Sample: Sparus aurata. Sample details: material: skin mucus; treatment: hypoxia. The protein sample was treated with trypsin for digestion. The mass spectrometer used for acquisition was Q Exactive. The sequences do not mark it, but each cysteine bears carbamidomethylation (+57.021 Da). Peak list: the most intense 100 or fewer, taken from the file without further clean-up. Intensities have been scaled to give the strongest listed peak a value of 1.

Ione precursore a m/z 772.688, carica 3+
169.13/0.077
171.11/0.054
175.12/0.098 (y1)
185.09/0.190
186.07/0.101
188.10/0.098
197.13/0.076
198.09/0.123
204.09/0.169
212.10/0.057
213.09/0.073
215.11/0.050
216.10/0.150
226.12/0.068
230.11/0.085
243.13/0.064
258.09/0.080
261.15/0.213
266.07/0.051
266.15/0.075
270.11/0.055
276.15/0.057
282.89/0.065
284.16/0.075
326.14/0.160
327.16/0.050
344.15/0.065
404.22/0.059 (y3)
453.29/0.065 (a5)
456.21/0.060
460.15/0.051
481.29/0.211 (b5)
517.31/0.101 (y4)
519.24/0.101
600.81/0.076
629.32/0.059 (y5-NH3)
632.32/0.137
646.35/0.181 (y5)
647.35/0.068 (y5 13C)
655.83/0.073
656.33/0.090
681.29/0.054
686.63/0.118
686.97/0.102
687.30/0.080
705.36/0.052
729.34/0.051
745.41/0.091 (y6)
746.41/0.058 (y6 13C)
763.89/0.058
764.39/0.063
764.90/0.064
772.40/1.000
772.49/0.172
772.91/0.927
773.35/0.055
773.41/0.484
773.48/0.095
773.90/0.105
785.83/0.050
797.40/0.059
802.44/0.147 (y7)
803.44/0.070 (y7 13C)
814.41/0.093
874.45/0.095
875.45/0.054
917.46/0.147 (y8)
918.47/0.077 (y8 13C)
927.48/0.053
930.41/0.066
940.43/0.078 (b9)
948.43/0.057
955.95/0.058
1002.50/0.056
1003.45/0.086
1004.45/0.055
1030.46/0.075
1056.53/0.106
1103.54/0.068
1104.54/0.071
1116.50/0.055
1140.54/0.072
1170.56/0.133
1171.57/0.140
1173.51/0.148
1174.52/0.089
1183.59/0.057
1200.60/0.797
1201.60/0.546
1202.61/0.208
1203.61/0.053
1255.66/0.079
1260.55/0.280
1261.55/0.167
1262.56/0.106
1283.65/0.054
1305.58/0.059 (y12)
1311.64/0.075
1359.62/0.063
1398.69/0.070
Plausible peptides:
#1 AGRPVPSCDASDDADGVEIQTR (prob. 0.99)
Mods: only the fixed ones; Theoretical neutral mass: 2315.0448 Da; Share of listed intensity explained: 13%; Bonds covered: 10 of 21; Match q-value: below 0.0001; Protein match: DNA (cytosine-5-)-methyltransferase (DNMT3A, A0A671UVE2); Protein positions: 315-336; Precursor neutral mass: 2315.042 Da; Residues whose order the peaks leave open: A1-V5, P6-D9, S11-A14, Q20-T21